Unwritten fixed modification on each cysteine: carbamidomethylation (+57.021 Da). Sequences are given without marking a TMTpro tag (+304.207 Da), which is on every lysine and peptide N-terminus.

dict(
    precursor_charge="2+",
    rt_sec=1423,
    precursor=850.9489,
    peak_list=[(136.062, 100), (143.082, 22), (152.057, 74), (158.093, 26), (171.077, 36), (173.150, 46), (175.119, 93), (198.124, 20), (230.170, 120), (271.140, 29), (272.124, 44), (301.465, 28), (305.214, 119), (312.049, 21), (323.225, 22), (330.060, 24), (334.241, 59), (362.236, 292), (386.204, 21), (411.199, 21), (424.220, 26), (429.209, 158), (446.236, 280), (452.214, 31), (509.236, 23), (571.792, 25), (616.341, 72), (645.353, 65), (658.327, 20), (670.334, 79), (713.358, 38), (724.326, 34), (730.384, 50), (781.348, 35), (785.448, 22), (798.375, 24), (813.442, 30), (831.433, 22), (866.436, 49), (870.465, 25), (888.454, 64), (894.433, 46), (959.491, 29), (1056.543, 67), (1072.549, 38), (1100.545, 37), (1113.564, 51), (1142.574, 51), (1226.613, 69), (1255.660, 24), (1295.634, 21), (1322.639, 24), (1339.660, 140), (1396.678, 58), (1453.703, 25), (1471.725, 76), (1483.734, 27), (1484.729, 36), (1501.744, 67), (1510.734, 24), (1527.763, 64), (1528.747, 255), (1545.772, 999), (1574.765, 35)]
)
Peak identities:
- y1 +R, 175.119
- y4 +P(+15.99)GT, 446.236
- y6 +GI, 616.341
- y7 +N, 730.384
- y8 +T, 831.433
- y9 +G, 888.454
- y10 +A, 959.491
- y11 +P, 1056.543
- y12 +G, 1113.564
- y13 +P(+15.99), 1226.613
- y14 +P(+15.99), 1339.660
- y14²⁺, 670.334
- b1 +G, 362.236
- b4 +P(+15.99)P(+15.99)G, 645.353
- b6 +PA, 813.442
- b7 +G, 870.465
- b10 +TNG, 1142.574
- b11 +I, 1255.660
- y1-NH3, 158.093
- y4-NH3, 429.209
- y7-NH3, 713.358
- y14-NH3, 1322.639
- a1, 334.241
- a6, 785.448
- P(+15.99)GT internal, 272.124
- TNGI internal, 386.204
- P(+15.99)P(+15.99)GPA internal, 452.214
- P(+15.99)P(+15.99)GPAG internal, 509.236
- cleaved tag, 305.214
Peptide matches:
1. GP(+15.99)P(+15.99)GPAGTNGIP(+15.99)GTR - likely

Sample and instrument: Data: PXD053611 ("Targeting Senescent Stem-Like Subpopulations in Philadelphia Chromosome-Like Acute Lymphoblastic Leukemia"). Organism(s): Mus musculus. Sample conditions: run type: fraction series; material: leukemia cells from xenograft; health: CRLF2-rearranged Ph-like B-cell acute lymphoblastic leukemia; treatment: ruxolitinib in vivo; extract: TiO2 phosphopeptide enrichment; mixed channels: ruxolitinib 0, 3, 7, 28, 56 days in two xenograft models; fraction: 14. Proteins were proteolysed with trypsin. The peptide ions were fragmented by HCD; the mass spectrometer was Q Exactive HF.